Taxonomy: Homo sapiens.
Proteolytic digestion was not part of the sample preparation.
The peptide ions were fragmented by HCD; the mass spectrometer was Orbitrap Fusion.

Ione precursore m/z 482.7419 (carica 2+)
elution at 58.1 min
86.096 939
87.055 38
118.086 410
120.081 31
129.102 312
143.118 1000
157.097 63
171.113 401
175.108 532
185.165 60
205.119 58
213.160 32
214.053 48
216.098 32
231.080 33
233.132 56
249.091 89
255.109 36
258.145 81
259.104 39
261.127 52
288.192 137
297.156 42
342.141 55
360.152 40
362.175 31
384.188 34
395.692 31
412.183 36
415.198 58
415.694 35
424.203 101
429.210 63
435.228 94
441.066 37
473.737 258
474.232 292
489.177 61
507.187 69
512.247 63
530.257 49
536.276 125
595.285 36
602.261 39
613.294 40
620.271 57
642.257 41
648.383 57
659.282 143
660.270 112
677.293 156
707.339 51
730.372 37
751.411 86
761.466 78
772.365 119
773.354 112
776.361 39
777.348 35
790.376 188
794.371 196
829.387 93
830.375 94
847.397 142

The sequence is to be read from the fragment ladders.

The precursor is at m/z 482.7419, its charge is 2+, and its neutral mass is 963.469 Da.

Stepping through the y ions from the C-terminus, beginning from water plus a proton (19.018):
y1 118.086: +99.068 = V
y2 175.108: +57.022 = G
y3 288.192: +113.084 = L/I
y4 435.228: +147.036 = M(+15.99)
y5 536.276: +101.048 = T
y7 707.339: +171.063 = maybe G + N; order not shown
y8 794.371: +87.032 = S
Difference between MH+ and the last y ion: 170.11 = maybe A + V, or G + L/I; order not shown

Series: b; read from: N-terminus; start: a proton (1.007):
b2 171.113: +170.106 = maybe A + V, or G + L/I; order not shown
b3 258.145: +87.032 = S
b5 429.210: +171.065 = maybe G + N; order not shown
b6 530.257: +101.047 = T
b7 677.293: +147.036 = M(+15.99)
b8 790.376: +113.083 = L/I
b9 847.397: +57.021 = G
MH+ - H2O - last b ion: 99.07 = V

Together the steps give {170.106}S{171.065}TM(ox)LGV, with each open stretch written as its mass. I and L are not distinguished.

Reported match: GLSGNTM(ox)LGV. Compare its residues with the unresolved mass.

The gap of 170.106 is GL, calculated 170.106.
The gap of 171.065 is GN, calculated 171.064.
The whole peptide comes to 963.470 Da, against 963.469 measured.

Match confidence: 0.99
Fragment annotation: 143.118 a2, 86.096 L/I immonium, 175.108 y2, 118.086 y1, 171.113 b2, 474.232 p-17^2, 473.737 p-18^2, 794.371 y8, 790.376 b8, 677.293 b7, 659.282 b7-18, 847.397 b9, 288.192 y3, 536.276 y5, 772.365 b8-18, 660.270 b7-17, 773.354 b8-17, 830.375 b9-17, 435.228 y4, 829.387 b9-18, 249.091 internal TM(ox), 258.145 b3, 157.097 y2-18, 512.247 b6-18, 429.210 b5, 233.132 internal M(ox)L-28, 261.127 internal M(ox)L, 707.339 y7, 530.257 b6, 297.156 b4-18, 360.152 internal SGNT, 613.294 b7-64, 259.104 internal SGN, 776.361 y8-18, 87.055 N immonium, 730.372 y8-64, 412.183 b5-17, 777.348 y8-17, 231.080 internal TM(ox)-18, 216.098 internal NT, 362.175 internal TM(ox)L